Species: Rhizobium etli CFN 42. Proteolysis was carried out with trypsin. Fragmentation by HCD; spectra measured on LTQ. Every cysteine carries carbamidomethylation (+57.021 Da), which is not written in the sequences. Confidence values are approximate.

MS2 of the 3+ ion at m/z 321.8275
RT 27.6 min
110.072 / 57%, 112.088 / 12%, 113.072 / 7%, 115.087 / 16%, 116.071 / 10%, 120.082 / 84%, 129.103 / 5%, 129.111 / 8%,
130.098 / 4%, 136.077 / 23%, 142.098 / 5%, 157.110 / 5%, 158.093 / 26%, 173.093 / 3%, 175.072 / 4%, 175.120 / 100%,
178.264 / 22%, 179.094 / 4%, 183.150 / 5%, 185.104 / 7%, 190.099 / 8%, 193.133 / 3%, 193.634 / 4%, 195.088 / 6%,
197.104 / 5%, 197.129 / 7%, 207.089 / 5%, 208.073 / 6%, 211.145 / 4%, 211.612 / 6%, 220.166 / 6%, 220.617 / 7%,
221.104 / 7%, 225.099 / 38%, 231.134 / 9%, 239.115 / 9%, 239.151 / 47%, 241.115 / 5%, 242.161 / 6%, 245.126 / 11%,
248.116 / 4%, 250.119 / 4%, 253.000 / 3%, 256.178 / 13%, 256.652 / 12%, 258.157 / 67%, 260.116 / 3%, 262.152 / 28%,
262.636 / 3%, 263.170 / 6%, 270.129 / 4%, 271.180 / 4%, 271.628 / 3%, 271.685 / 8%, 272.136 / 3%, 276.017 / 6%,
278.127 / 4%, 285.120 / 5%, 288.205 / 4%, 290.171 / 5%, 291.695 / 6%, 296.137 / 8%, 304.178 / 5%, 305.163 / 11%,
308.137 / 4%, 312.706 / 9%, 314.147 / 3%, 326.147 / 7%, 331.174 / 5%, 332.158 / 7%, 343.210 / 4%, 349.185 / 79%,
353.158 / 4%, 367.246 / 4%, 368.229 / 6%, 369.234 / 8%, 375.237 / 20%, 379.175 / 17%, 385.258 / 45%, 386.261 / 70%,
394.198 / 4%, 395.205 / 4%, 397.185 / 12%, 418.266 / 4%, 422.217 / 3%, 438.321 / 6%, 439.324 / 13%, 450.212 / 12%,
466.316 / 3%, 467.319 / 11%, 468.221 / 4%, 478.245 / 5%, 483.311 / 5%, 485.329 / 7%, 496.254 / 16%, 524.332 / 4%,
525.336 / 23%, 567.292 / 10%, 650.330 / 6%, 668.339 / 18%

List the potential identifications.
ASHTAFSSR
Posterior probability: 99%

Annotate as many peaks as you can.
| m/z | ion |
|---|---|
| 175.120 | y1 |
| 120.082 | Imm-F |
| 349.185 | y3 |
| 110.072 | Imm-H |
| 262.152 | y2 |
| 158.093 | y1-NH3 |
| 668.339 | y6 |
| 379.175 | b4-H2O |
| 496.254 | y4 |
| 397.185 | b4 |
| 112.088 | Imm-R-NH3 |
| 450.212 | b5-H2O |
| 245.126 | y2-NH3 |
| 567.292 | y5 |
| 296.137 | b3 |
| 326.147 | internal-SHT |
| 332.158 | y3-NH3 |
| 650.330 | y6-H2O |
| 331.174 | y3-H2O |
| 157.110 | y1-H2O |
| 478.245 | y4-H2O |
| 278.127 | b3-H2O |
| 468.221 | b5 |
| 308.137 | internal-SHT-H2O |
| 394.198 | y7-H2O++ |

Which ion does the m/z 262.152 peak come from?
That's y2 at m/z 262.152, in other words the last 2 residues (SR), charge 1+.

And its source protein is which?
Probable chalcone synthase protein (RHE_PD00024, Q8KKV3), residues 27 to 35.